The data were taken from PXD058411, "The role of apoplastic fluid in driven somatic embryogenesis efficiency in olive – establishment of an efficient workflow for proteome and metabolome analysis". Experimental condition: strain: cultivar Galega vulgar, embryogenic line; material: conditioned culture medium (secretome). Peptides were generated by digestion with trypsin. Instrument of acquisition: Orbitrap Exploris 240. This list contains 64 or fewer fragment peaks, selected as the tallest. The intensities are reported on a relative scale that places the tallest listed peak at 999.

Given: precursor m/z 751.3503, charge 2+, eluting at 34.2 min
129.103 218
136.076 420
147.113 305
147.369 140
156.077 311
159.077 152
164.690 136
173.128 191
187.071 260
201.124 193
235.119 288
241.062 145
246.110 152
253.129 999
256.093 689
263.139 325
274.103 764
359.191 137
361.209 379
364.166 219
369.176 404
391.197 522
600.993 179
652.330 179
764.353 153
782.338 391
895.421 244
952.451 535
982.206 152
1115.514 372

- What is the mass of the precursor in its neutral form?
  The neutral mass is 1500.686 Da, from (m/z − 1.00728) × 2.

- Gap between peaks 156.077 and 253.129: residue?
  The match is proline (P): gap 97.052, residue mass 97.053.

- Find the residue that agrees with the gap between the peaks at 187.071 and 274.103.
  That is a gap of 87.032, so it matches serine (S) (residue mass 87.032).

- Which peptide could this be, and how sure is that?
  - DASLYGLGENTQPH	99%

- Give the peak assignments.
  imm. Y: 136.076
y1: 156.077
a2: 159.077
int SL-CO: 173.128
b2: 187.071
int SL: 201.124
y2-H2O: 235.119
a3: 246.110
y2: 253.129
b3-H2O: 256.093
b3: 274.103
y3-NH3: 364.166
b4-H2O: 369.176
int YGLG: 391.197
y7: 782.338
y8: 895.421
y9: 952.451
y10: 1115.514

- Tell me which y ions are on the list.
  y1, y2, y7, y8, y9 and y10.

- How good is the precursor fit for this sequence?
  Theory gives m/z 751.3495; the error is then +1.0 ppm.